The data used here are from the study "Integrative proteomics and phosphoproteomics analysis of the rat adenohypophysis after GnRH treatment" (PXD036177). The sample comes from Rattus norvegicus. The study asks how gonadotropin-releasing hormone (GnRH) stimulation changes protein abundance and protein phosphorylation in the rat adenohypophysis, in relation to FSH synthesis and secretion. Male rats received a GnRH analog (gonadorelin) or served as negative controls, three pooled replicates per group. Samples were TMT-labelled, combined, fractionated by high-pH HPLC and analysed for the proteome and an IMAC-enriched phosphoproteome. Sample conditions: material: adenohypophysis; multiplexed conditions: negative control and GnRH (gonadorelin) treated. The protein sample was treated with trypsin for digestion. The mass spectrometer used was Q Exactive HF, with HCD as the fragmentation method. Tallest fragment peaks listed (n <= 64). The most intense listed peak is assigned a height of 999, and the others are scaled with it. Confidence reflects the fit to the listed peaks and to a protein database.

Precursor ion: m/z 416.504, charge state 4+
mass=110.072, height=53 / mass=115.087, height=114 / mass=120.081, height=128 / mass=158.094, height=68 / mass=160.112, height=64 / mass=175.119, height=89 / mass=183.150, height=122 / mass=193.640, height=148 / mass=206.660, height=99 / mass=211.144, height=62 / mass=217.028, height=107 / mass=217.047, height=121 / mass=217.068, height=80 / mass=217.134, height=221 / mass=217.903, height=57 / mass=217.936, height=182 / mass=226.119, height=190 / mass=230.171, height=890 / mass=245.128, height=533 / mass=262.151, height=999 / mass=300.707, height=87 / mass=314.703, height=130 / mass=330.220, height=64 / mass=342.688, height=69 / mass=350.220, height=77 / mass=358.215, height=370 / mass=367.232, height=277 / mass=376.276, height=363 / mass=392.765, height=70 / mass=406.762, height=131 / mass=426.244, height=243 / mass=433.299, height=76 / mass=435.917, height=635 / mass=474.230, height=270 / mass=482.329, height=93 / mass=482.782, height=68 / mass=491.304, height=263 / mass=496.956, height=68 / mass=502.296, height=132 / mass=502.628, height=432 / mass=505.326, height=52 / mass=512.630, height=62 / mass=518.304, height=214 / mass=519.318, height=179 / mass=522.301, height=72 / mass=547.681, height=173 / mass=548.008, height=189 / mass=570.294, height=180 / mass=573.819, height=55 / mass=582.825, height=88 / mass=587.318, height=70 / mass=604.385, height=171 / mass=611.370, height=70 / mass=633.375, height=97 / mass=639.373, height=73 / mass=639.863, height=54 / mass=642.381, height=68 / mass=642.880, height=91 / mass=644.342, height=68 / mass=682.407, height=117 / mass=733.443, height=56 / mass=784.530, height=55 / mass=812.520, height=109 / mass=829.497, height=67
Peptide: [TMT6plex]-RIEAIPQIDK[TMT6plex] with a sodium ion in place of a proton (+21.982 Da); the site is not settled 90%
Matched peaks:
| m/z | ion |
|---|---|
| 193.640 | b1^2+ |
| 230.171 | intact tag |
| 314.703 | b3^2+ |
| 350.220 | b4^2+ |
| 376.276 | y1 |
| 406.762 | b5^2+ |
| 426.244 | y5^2+ |
| 482.329 | b2-NH3 |
| 482.782 | y6^2+ |
| 518.304 | y7^2+ |
| 519.318 | b7^2+ |
| 573.819 | y8-H2O^2+ |
| 582.825 | y8^2+ |
| 611.370 | b3-NH3 |
| 639.373 | y9^2+ |
| 682.407 | b4-NH3 |
| 784.530 | a5 |
| 812.520 | b5 |